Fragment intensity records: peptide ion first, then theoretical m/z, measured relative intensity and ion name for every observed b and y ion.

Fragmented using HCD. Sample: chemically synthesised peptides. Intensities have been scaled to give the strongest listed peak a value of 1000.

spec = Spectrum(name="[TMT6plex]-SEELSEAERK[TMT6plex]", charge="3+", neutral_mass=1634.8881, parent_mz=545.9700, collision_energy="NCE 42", masses=[266.692, 317.202, 331.213, 366.732, 376.276, 431.253, 446.245, 474.769, 531.311, 532.377, 575.287, 595.833, 630.817, 661.419, 688.371, 775.404, 861.499, 904.446, 948.531, 975.483, 1061.615, 1104.526, 1190.658, 1319.700], heights=[290, 160, 40, 540, 920, 30, 450, 120, 240, 40, 1000, 130, 120, 110, 460, 360, 30, 400, 110, 150, 70, 140, 40, 50], label=["y2(2+)", "b1", "y3(2+)", "y4(2+)", "y1", "y5(2+)", "b2", "y6(2+)", "y7(2+)", "y2", "b3", "y8(2+)", "b9(2+)", "y3", "b4", "b5", "y5", "b6", "y6", "b7", "y7", "b8", "y8", "y9"])

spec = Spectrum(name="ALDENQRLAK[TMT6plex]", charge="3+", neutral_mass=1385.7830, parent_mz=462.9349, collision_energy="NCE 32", masses=[185.128, 300.155, 358.753, 376.276, 422.782, 447.313, 479.803, 544.325, 560.397, 601.838, 658.380], heights=[50, 20, 10, 60, 20, 30, 100, 220, 30, 1000, 110], label=["b2", "b3", "y4(2+)", "y1", "y5(2+)", "y2", "y6(2+)", "y7(2+)", "y3", "y8(2+)", "y9(2+)"])

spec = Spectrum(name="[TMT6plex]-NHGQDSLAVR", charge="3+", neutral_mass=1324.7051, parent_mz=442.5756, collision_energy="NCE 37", masses=[175.119, 241.140, 269.650, 274.187, 333.680, 344.213, 345.224, 391.193, 434.709, 458.309, 481.272, 491.757, 538.294, 545.341, 660.367, 788.426, 845.448], heights=[720, 820, 400, 120, 180, 1000, 550, 310, 90, 270, 260, 40, 310, 660, 550, 120, 200], label=["y1", "b2(2+)", "b3(2+)", "y2", "b4(2+)", "b1", "y3", "b5(2+)", "b6(2+)", "y4", "b2", "y9(2+)", "b3", "y5", "y6", "y7", "y8"])

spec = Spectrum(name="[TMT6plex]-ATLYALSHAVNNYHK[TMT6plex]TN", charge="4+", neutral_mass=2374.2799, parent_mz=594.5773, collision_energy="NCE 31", masses=[133.061, 301.207, 364.716, 446.248, 476.251, 503.269, 505.262, 515.339, 542.956, 543.811, 560.291, 579.329, 591.366, 609.825, 628.864, 645.344, 678.402, 685.885, 713.873, 728.425, 742.907, 749.440, 757.389, 813.931, 824.438, 849.450, 862.524, 949.556, 1119.574], heights=[230, 130, 180, 190, 480, 150, 350, 530, 170, 200, 160, 370, 590, 390, 180, 1000, 560, 210, 640, 360, 470, 1000, 550, 270, 300, 100, 240, 270, 70], label=["y1", "b1", "y4(2+)", "y5(2+)", "y10(3+)", "y6(2+)", "y11(3+)", "b3", "y12(3+)", "b8(2+)", "y7(2+)", "b9(2+)", "y3", "y8(2+)", "b10(2+)", "y9(2+)", "b4", "b11(2+)", "y10(2+)", "y4", "b12(2+)", "b5", "y11(2+)", "y12(2+)", "b13(2+)", "y13(2+)", "b6", "b7", "y7"])

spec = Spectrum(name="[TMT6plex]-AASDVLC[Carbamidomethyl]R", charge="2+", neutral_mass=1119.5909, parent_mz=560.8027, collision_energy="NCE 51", masses=[175.119, 301.207, 335.150, 372.244, 448.234, 459.276, 547.302, 574.303, 662.329, 673.372, 749.361, 820.398], heights=[360, 180, 70, 100, 40, 90, 170, 1000, 10, 70, 10, 10], label=["y1", "b1", "y2", "b2", "y3", "b3", "y4", "b4", "y5", "b5", "y6", "y7"])

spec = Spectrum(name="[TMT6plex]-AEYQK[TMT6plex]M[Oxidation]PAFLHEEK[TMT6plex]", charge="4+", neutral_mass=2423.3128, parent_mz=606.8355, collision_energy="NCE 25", masses=[386.214, 505.318, 597.660, 634.361, 770.915, 771.420, 827.457], heights=[1000, 1000, 500, 1000, 500, 1000, 500], label=["y4(2+)", "y2", "b11(3+)", "y3", "b9(2+)", "y4", "b10(2+)"])

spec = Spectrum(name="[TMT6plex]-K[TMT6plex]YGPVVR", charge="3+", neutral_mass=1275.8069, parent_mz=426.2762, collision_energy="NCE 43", masses=[175.119, 235.658, 274.187, 294.218, 375.749, 404.260, 452.786, 470.309, 502.321, 527.330, 690.393, 807.513], heights=[990, 20, 60, 100, 80, 1000, 110, 70, 90, 120, 130, 30], label=["y1", "y4(2+)", "y2", "b1(2+)", "b2(2+)", "b3(2+)", "b4(2+)", "y4", "b5(2+)", "y5", "y6", "b3"])

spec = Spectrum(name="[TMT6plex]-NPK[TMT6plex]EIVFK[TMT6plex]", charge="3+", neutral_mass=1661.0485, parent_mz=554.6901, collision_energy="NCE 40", masses=[344.213, 376.276, 399.766, 441.266, 464.287, 520.829, 523.344, 570.363, 611.402, 622.413, 643.897, 659.929, 735.497, 864.539, 927.566, 1040.651, 1139.719, 1221.797, 1286.787, 1318.850], heights=[730, 380, 90, 30, 640, 390, 520, 270, 70, 420, 80, 1000, 230, 180, 80, 60, 50, 10, 20, 10], label=["b1", "y1", "b3(2+)", "b2", "b4(2+)", "b5(2+)", "y2", "b6(2+)", "y6(2+)", "y3", "b7(2+)", "y7(2+)", "y4", "y5", "b4", "b5", "b6", "y6", "b7", "y7"])